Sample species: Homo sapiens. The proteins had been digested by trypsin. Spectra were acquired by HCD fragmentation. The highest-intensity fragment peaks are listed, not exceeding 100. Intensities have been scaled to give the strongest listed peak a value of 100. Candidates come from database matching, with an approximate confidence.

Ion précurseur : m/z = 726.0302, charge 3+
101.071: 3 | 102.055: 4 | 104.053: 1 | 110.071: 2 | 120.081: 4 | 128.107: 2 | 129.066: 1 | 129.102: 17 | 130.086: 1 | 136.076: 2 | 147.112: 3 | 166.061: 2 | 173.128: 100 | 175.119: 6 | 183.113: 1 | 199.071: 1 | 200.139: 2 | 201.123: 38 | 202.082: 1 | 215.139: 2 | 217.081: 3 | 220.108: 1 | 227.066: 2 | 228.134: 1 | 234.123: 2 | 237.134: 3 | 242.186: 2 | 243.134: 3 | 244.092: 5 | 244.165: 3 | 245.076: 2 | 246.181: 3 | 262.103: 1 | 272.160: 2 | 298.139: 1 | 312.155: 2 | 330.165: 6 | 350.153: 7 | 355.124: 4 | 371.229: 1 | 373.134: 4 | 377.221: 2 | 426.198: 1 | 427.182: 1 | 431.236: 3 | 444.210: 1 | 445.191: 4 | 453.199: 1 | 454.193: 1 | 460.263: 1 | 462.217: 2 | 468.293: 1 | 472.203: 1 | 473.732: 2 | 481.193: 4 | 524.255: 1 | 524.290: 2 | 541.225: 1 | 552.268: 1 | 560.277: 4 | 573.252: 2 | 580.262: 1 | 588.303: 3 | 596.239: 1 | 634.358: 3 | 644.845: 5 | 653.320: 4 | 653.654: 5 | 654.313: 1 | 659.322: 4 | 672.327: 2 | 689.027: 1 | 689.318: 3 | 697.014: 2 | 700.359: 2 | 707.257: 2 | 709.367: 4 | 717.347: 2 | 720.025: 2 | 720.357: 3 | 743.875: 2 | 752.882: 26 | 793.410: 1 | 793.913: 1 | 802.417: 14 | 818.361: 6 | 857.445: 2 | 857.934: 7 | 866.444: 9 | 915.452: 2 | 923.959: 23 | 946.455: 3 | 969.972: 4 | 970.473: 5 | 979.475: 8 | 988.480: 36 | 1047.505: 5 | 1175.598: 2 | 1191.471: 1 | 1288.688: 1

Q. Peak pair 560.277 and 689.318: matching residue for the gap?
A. Difference 129.041, in line with glutamate (E) (residue mass 129.043).

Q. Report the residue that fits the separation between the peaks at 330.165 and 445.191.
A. The separation is 115.026, consistent with aspartate (D) at residue mass 115.027.

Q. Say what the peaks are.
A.
- imm Q, 101.071
- imm E, 102.055
- a2, 173.128
- y1, 175.119
- b2-18, 183.113
- internal SE-18, 199.071
- internal QV-28, 200.139
- b2, 201.123
- internal LE-28, 215.139
- internal SE, 217.081
- internal ED-18, 227.066
- internal QV, 228.134
- internal LK, 242.186
- internal LE, 243.134
- internal DQ, 244.092
- internal ED, 245.076
- b3-18, 312.155
- b3, 330.165
- internal EDQ-18, 355.124
- internal ELK, 371.229
- internal EDQ, 373.134
- b4-18, 427.182
- y3, 431.236
- internal QVSE, 444.210
- b4, 445.191
- internal EDQV, 472.203
- y7^2+, 473.732
- y8^2+, 524.255
- y4, 560.277
- b5, 573.252
- y9^2+, 588.303
- y10^2+, 644.845
- b6-18, 654.313
- y16^3+, 659.322
- y5, 689.318
- y17^3+, 697.014
- y11-18^2+, 700.359
- y11^2+, 709.367
- precursor-18^3+, 720.025
- precursor-17^3+, 720.357
- y12-18^2+, 743.875
- y12^2+, 752.882
- y13-18^2+, 793.410
- y13-18^2+ isotope, 793.913
- y13^2+, 802.417
- y6, 818.361
- y14-18^2+, 857.445
- y14-17^2+, 857.934
- y14^2+, 866.444
- y15-17^2+, 915.452
- y15^2+, 923.959
- y7, 946.455
- y16-18^2+, 979.475
- y16^2+, 988.480
- y8, 1047.505
- y9, 1175.598
- y10, 1288.688

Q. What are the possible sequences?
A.
#1 SLEDQVSELKTKEEEQQR: 99%